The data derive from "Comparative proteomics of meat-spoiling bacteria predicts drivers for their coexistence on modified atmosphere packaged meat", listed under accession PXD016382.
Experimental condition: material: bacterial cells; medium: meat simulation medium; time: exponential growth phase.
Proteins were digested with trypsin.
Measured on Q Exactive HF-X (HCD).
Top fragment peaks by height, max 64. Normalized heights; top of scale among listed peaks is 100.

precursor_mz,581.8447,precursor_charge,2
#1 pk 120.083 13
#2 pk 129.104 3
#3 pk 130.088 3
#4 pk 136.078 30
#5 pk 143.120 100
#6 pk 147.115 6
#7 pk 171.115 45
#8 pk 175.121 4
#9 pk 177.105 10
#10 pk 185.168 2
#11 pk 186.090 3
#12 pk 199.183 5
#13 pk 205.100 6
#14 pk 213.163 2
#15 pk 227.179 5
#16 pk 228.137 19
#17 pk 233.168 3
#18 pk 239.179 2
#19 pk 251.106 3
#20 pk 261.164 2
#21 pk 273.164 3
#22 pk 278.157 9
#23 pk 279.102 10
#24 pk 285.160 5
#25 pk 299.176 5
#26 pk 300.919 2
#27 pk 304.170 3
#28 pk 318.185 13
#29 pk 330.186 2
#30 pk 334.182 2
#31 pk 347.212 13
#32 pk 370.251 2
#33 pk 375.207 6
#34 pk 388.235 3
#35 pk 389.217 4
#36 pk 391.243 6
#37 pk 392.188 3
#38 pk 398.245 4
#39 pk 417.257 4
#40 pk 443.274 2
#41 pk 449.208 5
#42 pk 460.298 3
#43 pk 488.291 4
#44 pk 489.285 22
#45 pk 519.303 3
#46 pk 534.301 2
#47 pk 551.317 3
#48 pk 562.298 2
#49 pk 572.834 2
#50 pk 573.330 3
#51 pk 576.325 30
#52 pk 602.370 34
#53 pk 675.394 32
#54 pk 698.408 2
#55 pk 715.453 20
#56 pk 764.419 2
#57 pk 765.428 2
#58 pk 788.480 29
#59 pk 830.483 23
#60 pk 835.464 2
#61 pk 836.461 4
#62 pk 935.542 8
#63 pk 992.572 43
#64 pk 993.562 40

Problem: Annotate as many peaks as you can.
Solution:
m/z 147.115: y1+ +K
m/z 278.157: y2+ +M
m/z 391.243: y3+ +I
m/z 519.303: y4+ +Q
m/z 576.325: y5+ +G
m/z 675.394: y6+ +V
m/z 788.480: y7+ +L
m/z 935.542: y8+ +F
m/z 992.572: y9+ +G
m/z 171.115: b2+ +AV
m/z 228.137: b3+ +G
m/z 375.207: b4+ +F
m/z 488.291: b5+ +L
m/z 129.104: y1-H2O+
m/z 130.088: y1-NH3+
m/z 143.120: a2+
m/z 347.212: a4+
m/z 460.298: a5+
m/z 572.834: prec-H2O++
m/z 573.330: prec-NH3++
m/z 177.105: int(GF-CO)
m/z 185.168: int(LV-CO)
m/z 186.090: int(GQ)
m/z 205.100: int(GF)
m/z 213.163: int(LV)
m/z 233.168: int(FL-CO)
m/z 261.164: int(FL)
m/z 285.160: int(VGQ)
m/z 299.176: int(GQI)
m/z 304.170: int(VGF)
m/z 318.185: int(GFL)
m/z 398.245: int(LVGQ)
m/z 417.257: int(VGFL)
m/z 120.083: imm. F

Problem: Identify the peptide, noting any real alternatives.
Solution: AVGFLVGQIMK
Assignment confidence: 99%
Lower-ranked matches: n/a
Probable second peptide in the scan: GIYDILTNVR, 2+, precursor 582.33. Ions: y1+ 175.121, b3+ 334.182, y3+ 388.235, b4+ 449.208, y4+ 489.285, b5+ 562.298, y5+ 602.370, y6+ 715.453, y7+ 830.483